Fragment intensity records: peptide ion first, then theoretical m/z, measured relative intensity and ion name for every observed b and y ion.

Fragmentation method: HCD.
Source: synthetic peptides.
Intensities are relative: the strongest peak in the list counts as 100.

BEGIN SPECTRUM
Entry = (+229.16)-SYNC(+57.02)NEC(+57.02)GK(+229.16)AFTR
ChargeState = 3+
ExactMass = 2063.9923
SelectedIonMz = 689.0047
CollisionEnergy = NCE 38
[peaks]
175.12[100] (y1)
276.17[17] (y2)
317.20[49] (b1)
423.24[16] (y3)
426.27[4] (y5++)
454.78[18] (y6++)
480.27[38] (b2)
494.27[24] (y4)
534.79[75] (y7++)
594.31[61] (b3)
599.32[16] (y8++)
656.34[16] (y9++)
736.35[18] (y10++)
754.34[25] (b4)
786.37[33] (b9++)
793.37[30] (y11++)
821.89[34] (b10++)
851.53[3] (y5)
868.38[22] (b5)
874.91[32] (y12++)
895.42[17] (b11++)
908.55[8] (y6)
945.95[64] (b12++)
997.42[22] (b6)
1068.58[12] (y7)
1157.46[4] (b7)
1197.62[4] (y8)
1214.48[4] (b8)
1311.67[4] (y9)
END SPECTRUM

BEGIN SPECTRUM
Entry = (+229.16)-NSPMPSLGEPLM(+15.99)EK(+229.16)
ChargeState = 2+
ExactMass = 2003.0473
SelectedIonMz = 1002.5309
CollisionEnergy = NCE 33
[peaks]
344.21[52] (b1)
376.28[100] (y1)
431.25[89] (b2)
505.32[19] (y2)
528.30[4] (b3)
652.35[7] (y3)
659.34[70] (b4)
673.37[7] (y10++)
843.42[15] (b6)
862.49[30] (y5)
956.51[11] (b7)
1013.53[7] (b8)
1048.55[11] (y7)
1142.57[30] (b9)
1345.72[11] (y10)
1352.71[4] (b11)
1573.82[4] (y12)
END SPECTRUM

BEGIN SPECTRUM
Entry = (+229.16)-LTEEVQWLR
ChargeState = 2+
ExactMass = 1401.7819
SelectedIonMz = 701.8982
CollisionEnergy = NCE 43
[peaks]
175.12[79] (y1)
288.20[10] (y2)
343.25[28] (b1)
444.30[14] (b2)
474.28[10] (y3)
573.34[29] (b3)
602.34[7] (y4)
701.41[23] (y5)
702.39[100] (b4)
801.46[33] (b5)
830.45[11] (y6)
929.51[28] (b6)
959.49[6] (y7)
1060.54[12] (y8)
1115.59[2] (b7)
END SPECTRUM

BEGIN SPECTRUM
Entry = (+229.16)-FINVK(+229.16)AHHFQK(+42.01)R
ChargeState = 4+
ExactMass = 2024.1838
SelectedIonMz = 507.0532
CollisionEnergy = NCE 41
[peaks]
175.12[30] (y1)
345.22[8] (y2)
377.24[27] (b1)
379.21[38] (y5++)
473.28[37] (y3)
483.26[3] (y7++)
490.32[16] (b2)
530.85[76] (b5++)
550.32[3] (y11+++)
566.37[67] (b6++)
604.37[36] (b3)
617.70[3] (b11+++)
620.35[100] (y4)
634.90[43] (b7++)
703.43[9] (b4)
757.41[43] (y5)
768.44[4] (y10++)
894.47[7] (y6)
END SPECTRUM

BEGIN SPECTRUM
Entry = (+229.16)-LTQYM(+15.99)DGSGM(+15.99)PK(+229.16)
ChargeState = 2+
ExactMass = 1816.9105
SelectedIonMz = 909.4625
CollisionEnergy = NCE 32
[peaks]
343.25[49] (b1)
376.28[9] (y1)
444.30[27] (b2)
473.33[100] (y2)
572.36[38] (b3)
620.36[4] (y3)
677.39[9] (y4)
735.42[29] (b4)
764.42[4] (y5)
821.44[40] (y6)
882.46[6] (b5)
936.47[7] (y7)
997.49[33] (b6)
1054.51[3] (b7)
1083.50[3] (y8)
1141.54[5] (b8)
1198.56[9] (b9)
1345.60[8] (b10)
1374.62[2] (y10)
1475.67[5] (y11)
END SPECTRUM

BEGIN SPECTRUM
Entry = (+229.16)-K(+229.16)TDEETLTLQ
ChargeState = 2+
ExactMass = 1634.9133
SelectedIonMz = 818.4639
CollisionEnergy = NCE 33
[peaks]
147.08[31] (y1)
260.16[21] (y2)
361.21[3] (y3)
531.30[19] (b5++)
581.82[56] (b6++)
587.43[4] (b1)
638.36[73] (b7++)
688.89[100] (b8++)
745.43[19] (b9++)
803.50[6] (b3)
932.55[3] (b4)
1061.59[5] (b5)
1162.64[8] (b6)
1275.72[6] (b7)
1376.77[5] (b8)
1489.85[1] (b9)
END SPECTRUM

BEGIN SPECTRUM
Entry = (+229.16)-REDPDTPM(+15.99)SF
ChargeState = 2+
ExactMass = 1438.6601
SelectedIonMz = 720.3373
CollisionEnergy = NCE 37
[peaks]
166.09[7] (y1)
253.12[10] (y2)
386.27[7] (b1)
400.15[4] (y3)
421.71[50] (b5++)
472.24[11] (b6++)
497.21[20] (y4)
515.31[5] (b2)
520.76[12] (b7++)
594.28[11] (b8++)
598.25[5] (y5)
630.34[100] (b3)
637.80[3] (b9++)
727.39[2] (b4)
810.33[4] (y7)
842.42[47] (b5)
943.47[13] (b6)
1187.56[1] (b8)
END SPECTRUM

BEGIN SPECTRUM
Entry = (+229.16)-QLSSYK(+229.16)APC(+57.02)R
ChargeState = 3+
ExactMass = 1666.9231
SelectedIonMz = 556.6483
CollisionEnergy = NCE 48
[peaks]
175.12[100] (y1)
335.15[7] (y2)
358.23[100] (b1)
430.75[3] (y5++)
432.20[37] (y3)
471.31[33] (b2)
503.24[24] (y4)
512.28[3] (y6++)
555.80[3] (y7++)
558.34[30] (b3)
583.35[31] (b6++)
599.32[6] (y8++)
618.87[8] (b7++)
645.38[27] (b4)
655.86[5] (y9++)
667.40[4] (b8++)
1110.59[4] (y7)
1197.62[7] (y8)
1310.71[5] (y9)
END SPECTRUM

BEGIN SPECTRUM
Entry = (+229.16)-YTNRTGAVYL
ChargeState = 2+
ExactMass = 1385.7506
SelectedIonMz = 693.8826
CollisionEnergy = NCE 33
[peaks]
132.10[6] (y1)
295.17[55] (y2)
393.23[22] (b1)
394.23[5] (y3)
433.24[8] (b5++)
461.75[5] (b6++)
494.28[6] (b2)
497.27[25] (b7++)
497.77[8] (y9++)
546.80[75] (b8++)
608.32[5] (b3)
628.34[100] (b9++)
764.43[3] (b4)
779.44[2] (y7)
893.48[5] (y8)
993.53[4] (b7)
994.53[19] (y9)
1092.60[12] (b8)
END SPECTRUM